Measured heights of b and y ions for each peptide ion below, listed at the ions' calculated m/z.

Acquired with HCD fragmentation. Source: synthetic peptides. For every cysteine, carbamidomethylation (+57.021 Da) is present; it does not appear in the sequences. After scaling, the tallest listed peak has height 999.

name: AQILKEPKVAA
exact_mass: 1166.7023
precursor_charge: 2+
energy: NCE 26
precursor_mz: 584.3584
ions:
  161.092: 150  # y(2)
  200.103: 999  # b(2)
  260.160: 100  # y(3)
  313.187: 500  # b(3)
  426.271: 160  # b(4)
  454.782: 130  # b(8)^2+
  484.811: 180  # y(9)^2+
  485.308: 370  # y(5)
  504.316: 689  # b(9)^2+
  539.835: 390  # b(10)^2+
  548.840: 200  # y(10)^2+
  614.351: 150  # y(6)
  683.409: 260  # b(6)
  742.446: 360  # y(7)
  855.530: 519  # y(8)
  908.556: 150  # b(8)
  968.614: 300  # y(9)

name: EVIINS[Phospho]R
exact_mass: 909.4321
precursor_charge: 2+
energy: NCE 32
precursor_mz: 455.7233
ions:
  175.119: 460  # y(1)
  229.118: 719  # b(2)
  285.126: 70  # y(4)^2+
  341.668: 70  # y(5)^2+
  342.117: 50  # y(2)
  342.202: 90  # b(3)
  456.160: 450  # y(3)
  569.244: 999  # y(4)
  682.328: 669  # y(5)

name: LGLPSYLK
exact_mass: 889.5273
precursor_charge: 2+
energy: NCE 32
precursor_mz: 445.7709
ions:
  147.113: 60  # y(1)
  171.113: 180  # b(2)
  260.197: 70  # y(2)
  284.197: 30  # b(3)
  304.176: 160  # y(5)^2+
  360.718: 30  # y(6)^2+
  423.260: 80  # y(3)
  510.292: 100  # y(4)
  607.345: 999  # y(5)
  631.345: 30  # b(6)
  720.429: 90  # y(6)
  777.451: 330  # y(7)

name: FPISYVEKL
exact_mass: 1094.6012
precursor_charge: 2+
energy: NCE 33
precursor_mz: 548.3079
ions:
  132.102: 80  # y(1)
  245.128: 480  # b(2)
  260.197: 450  # y(2)
  358.213: 100  # b(3)
  389.239: 250  # y(3)
  445.245: 90  # b(4)
  474.774: 999  # y(8)^2+
  488.308: 170  # y(4)
  608.308: 80  # b(5)
  651.371: 170  # y(5)
  707.376: 80  # b(6)
  738.403: 959  # y(6)
  836.419: 80  # b(7)
  851.487: 480  # y(7)
  948.540: 240  # y(8)
  964.514: 10  # b(8)

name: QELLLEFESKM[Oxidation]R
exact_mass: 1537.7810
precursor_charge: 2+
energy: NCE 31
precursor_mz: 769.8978
ions:
  175.119: 160  # y(1)
  258.108: 859  # b(2)
  322.154: 80  # y(2)
  371.193: 999  # b(3)
  407.200: 30  # y(6)^2+
  450.249: 70  # y(3)
  471.721: 40  # y(7)^2+
  484.277: 380  # b(4)
  528.263: 180  # y(8)^2+
  537.281: 300  # y(4)
  584.805: 140  # y(9)^2+
  597.361: 70  # b(5)
  641.347: 290  # y(10)^2+
  666.324: 270  # y(5)
  705.869: 90  # y(11)^2+
  726.403: 60  # b(6)
  813.392: 629  # y(6)
  873.472: 20  # b(7)
  942.435: 989  # y(7)
  1055.519: 899  # y(8)
  1168.603: 410  # y(9)
  1281.687: 270  # y(10)
  1410.730: 30  # y(11)

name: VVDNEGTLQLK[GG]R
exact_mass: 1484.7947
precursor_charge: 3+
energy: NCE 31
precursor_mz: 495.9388
ions:
  175.119: 360  # y(1)
  199.144: 310  # b(2)
  314.171: 50  # b(3)
  386.245: 40  # y(5)^2+
  417.257: 390  # y(2)
  436.769: 30  # y(6)^2+
  529.801: 90  # y(8)^2+
  530.341: 779  # y(3)
  586.823: 140  # y(9)^2+
  644.336: 210  # y(10)^2+
  658.399: 999  # y(4)
  693.870: 130  # y(11)^2+
  715.326: 90  # b(7)
  771.484: 370  # y(5)
  872.531: 180  # y(6)
  929.553: 470  # y(7)
  1058.595: 100  # y(8)

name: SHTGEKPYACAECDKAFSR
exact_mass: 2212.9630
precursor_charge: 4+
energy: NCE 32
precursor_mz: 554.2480
ions:
  175.119: 90  # y(1)
  225.098: 999  # b(2)
  262.151: 90  # y(2)
  304.679: 70  # y(5)^2+
  326.146: 130  # b(3)
  362.193: 20  # y(6)^2+
  369.182: 30  # b(7)^2+
  383.167: 20  # b(4)
  409.219: 280  # y(3)
  442.208: 140  # y(7)^2+
  450.714: 30  # b(8)^2+
  480.257: 539  # y(4)
  486.233: 40  # b(9)^2+
  506.729: 60  # y(8)^2+
  512.210: 120  # b(5)
  525.562: 260  # y(13)^3+
  542.248: 200  # y(9)^2+
  566.248: 30  # b(10)^2+
  568.261: 80  # y(14)^3+
  601.767: 40  # b(11)^2+
  608.352: 190  # y(5)
  611.275: 20  # y(15)^3+
  622.263: 360  # y(10)^2+
  630.282: 240  # y(16)^3+
  640.305: 100  # b(6)
  657.782: 539  # y(11)^2+
  663.965: 629  # y(17)^3+
  666.288: 40  # b(12)^2+
  723.378: 130  # y(6)
  739.314: 270  # y(12)^2+
  787.840: 859  # y(13)^2+
  851.887: 40  # y(14)^2+
  883.409: 170  # y(7)
  1012.452: 130  # y(8)
  1083.489: 100  # y(9)
  1243.519: 40  # y(10)
  1314.557: 40  # y(11)

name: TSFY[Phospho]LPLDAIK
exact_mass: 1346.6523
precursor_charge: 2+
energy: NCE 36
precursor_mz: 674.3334
ions:
  147.113: 200  # y(1)
  189.087: 160  # b(2)
  260.197: 100  # y(2)
  331.234: 220  # y(3)
  336.155: 50  # b(3)
  385.245: 20  # y(7)^2+
  446.261: 250  # y(4)
  559.345: 60  # y(5)
  579.185: 120  # b(4)
  580.294: 80  # y(9)^2+
  656.398: 999  # y(6)
  692.269: 30  # b(5)
  769.482: 380  # y(7)
  1012.511: 320  # y(8)
  1159.580: 90  # y(9)
  1246.612: 20  # y(10)

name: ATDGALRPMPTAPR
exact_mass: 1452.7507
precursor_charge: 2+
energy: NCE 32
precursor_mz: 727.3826
ions:
  175.119: 59  # y(1)
  583.827: 999  # y(11)^2+
  685.363: 59  # b(7)
  769.403: 294  # y(7)
  1182.594: 118  # b(12)

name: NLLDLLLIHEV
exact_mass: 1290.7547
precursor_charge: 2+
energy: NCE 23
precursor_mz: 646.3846
ions:
  228.134: 639  # b(2)
  247.129: 30  # y(2)
  341.218: 350  # b(3)
  384.188: 380  # y(3)
  456.245: 210  # b(4)
  497.272: 230  # y(4)
  523.324: 20  # b(9)^2+
  532.821: 20  # y(9)^2+
  569.329: 170  # b(5)
  587.845: 30  # b(10)^2+
  589.363: 20  # y(10)^2+
  610.356: 400  # y(5)
  682.413: 150  # b(6)
  723.440: 300  # y(6)
  795.497: 100  # b(7)
  836.524: 230  # y(7)
  908.582: 40  # b(8)
  951.551: 809  # y(8)
  1045.641: 40  # b(9)
  1064.635: 999  # y(9)
  1174.683: 10  # b(10)
  1177.719: 20  # y(10)